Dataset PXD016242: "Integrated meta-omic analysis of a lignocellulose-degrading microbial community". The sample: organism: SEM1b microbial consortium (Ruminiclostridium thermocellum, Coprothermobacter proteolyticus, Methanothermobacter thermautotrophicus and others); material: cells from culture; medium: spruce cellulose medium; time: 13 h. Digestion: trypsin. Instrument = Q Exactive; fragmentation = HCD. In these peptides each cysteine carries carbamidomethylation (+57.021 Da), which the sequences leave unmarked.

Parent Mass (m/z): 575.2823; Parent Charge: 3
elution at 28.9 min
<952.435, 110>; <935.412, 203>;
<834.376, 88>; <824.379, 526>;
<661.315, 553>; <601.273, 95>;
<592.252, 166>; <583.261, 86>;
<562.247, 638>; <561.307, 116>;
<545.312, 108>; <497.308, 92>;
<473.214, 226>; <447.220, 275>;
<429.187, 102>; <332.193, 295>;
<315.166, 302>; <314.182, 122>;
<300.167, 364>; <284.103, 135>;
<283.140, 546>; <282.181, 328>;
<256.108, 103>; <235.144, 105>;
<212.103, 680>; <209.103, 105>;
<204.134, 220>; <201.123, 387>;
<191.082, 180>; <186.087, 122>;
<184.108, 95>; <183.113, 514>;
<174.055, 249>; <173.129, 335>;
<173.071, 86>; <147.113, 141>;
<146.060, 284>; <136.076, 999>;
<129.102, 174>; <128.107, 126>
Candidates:
- VTVPNAW(kyn)QYVDDQGK, probability 85%
Molecular formula: C76H114N20O26; Calculated mass: 1722.8213 Da; Precursor mass error: +2.2 ppm; Share of listed intensity explained: 76%; Bonds covered: 9 of 14; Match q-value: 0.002; Residues the ladder does not order: V1-T2, V3-W7
Fragment annotation:
129.102: y1-H2O
136.076: imm Y
147.113: y1
173.129: a2
183.113: b2-H2O
184.108: internal PN-CO
186.087: internal NA
201.123: b2
204.134: y2
212.103: internal PN
282.181: b3-H2O
283.140: internal PNA
314.182: y3-H2O
315.166: y3-NH3
332.193: y3
447.220: y4
473.214: internal PNAW(kyn)
562.247: y5
601.273: internal PNAW(kyn)Q
661.315: y6
824.379: y7
935.412: y8-NH3
952.435: y8